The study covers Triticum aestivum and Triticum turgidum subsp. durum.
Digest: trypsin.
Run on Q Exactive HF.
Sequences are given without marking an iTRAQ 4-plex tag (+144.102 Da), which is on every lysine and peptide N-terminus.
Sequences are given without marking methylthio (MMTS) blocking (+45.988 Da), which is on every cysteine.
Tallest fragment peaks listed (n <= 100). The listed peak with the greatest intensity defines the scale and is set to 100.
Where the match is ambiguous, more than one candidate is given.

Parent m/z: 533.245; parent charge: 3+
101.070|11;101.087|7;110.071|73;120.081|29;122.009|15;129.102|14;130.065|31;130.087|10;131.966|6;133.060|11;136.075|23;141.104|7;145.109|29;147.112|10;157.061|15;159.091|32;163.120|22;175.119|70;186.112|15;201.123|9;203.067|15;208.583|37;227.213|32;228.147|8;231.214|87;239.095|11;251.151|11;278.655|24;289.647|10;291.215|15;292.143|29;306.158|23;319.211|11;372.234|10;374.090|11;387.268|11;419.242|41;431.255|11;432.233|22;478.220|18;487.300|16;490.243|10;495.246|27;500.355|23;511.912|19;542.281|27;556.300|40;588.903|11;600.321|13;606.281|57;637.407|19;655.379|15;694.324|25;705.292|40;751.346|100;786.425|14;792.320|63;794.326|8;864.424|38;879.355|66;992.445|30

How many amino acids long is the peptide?
11 residues in total.

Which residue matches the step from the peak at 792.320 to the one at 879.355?
The two peaks differ by 87.035; this matches serine (S), residue mass 87.032.

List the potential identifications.
M[+15.9949]WQLSSCHIMR (almost certain)

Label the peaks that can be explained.
175.119: y1 +R, 306.158: y2 +M, 419.242: y3 +I, 556.300: y4 +H, 278.655: y4++, 705.292: y5 +C, 792.320: y6 +S, 879.355: y7 +S, 992.445: y8 +L, 292.143: b1 +M[+15.9949], 478.220: b2 +W, 606.281: b3 +Q, 542.281: b3-CH4SO, 511.912: p-CH4SO+++, 101.070: immonium Q, 110.071: immonium H, 159.091: immonium W, 145.109: tag ion